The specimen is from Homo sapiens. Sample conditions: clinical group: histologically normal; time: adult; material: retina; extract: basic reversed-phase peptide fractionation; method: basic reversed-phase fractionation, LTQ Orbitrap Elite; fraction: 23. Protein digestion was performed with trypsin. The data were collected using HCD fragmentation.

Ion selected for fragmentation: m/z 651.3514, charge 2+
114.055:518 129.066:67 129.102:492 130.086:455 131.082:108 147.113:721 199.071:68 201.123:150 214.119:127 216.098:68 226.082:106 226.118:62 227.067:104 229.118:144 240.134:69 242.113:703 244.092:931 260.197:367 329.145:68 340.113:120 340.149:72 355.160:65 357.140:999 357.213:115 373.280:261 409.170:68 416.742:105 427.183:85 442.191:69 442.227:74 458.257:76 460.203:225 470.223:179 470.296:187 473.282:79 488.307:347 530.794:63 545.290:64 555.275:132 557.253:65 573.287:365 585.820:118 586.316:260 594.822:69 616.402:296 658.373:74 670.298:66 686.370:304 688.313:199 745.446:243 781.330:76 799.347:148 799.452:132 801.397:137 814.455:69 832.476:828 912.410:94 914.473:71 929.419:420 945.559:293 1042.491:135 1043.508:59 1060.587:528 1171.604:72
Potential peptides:
* [Acetyl]-AQDLSEKDLLK: 99%
PTMs: acetylation on the N-terminus
Chemical formula: C56H96N14O21
Theoretical neutral mass: 1300.6874 Da
Mass error: +0.6 ppm
Matched intensity: 77%
Bonds covered: 10 of 10
Protein: Guanine nucleotide-binding protein G(I)/G(S)/G(O) subunit gamma-T2 (GNGT2, O14610)
Position in protein: 2-12
Neutral mass: 1300.688 Da
Peaks accounted for: b_1 at 114.055, y_1-H2O at 129.102, y_1-NH3 at 130.086, y_1 at 147.113, int(LS) at 201.123, a_2 at 214.119, int(QD-CO) at 216.098, int(DL) at 229.118, b_2 at 242.113, int(QD) at 244.092, y_2 at 260.197, a_3 at 329.145, b_3-NH3 at 340.113, b_3 at 357.140, int(KDL) at 357.213, y_3 at 373.280, y_7^2 at 416.742, a_4 at 442.227, int(LSEK) at 458.257, int(SEKD) at 460.203, b_4 at 470.223, y_4-H2O at 470.296, y_8^2 at 473.282, y_4 at 488.307, y_9^2 at 530.794, b_5 at 557.253, y_10-H2O^2 at 585.820, y_10-NH3^2 at 586.316, y_10^2 at 594.822, y_5 at 616.402, y_6 at 745.446, y_7 at 832.476, b_8 at 929.419, y_8 at 945.559, y_9 at 1060.587